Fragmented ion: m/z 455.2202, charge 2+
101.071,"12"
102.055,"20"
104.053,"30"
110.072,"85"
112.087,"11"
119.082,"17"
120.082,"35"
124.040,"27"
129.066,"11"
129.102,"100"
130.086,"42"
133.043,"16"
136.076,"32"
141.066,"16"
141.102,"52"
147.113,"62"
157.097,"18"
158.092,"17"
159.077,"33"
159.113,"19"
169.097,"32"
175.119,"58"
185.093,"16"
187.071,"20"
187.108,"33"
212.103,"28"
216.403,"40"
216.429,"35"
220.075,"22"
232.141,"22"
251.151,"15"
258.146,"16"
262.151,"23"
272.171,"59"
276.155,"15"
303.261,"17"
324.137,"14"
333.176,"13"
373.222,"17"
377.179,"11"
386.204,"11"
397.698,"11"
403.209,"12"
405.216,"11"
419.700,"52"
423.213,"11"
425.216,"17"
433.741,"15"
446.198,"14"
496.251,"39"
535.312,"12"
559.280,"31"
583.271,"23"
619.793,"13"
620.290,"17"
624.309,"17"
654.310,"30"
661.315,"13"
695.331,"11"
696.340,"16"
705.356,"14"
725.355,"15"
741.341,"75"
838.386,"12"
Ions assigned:
m/z 147.11: y1+ +K
m/z 276.16: y2+ +E
m/z 333.18: y3+ +G
m/z 583.27: y5+ +YS
m/z 654.31: y6+ +A
m/z 741.34: y7+ +S
m/z 838.39: y8+ +P
m/z 419.70: y8++
m/z 169.10: b2+ +AP
m/z 129.10: y1-H2O+
m/z 130.09: y1-NH3+
m/z 258.15: y2-H2O+
m/z 141.10: a2+
m/z 102.06: E immonium
m/z 136.08: Y immonium
Sequence: APSAYSGEK (prob. 0.99)
PTMs: none; Backbone bonds with an ion: 7 of 8; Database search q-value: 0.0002; Observed mass: 908.426 Da; Order taken from the database: Y5-S6

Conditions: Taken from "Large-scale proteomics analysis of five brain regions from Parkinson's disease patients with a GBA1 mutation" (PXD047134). Sample: Homo sapiens. Digestion was done with trypsin. Tandem mass spectra were obtained on Q Exactive HF by means of HCD fragmentation.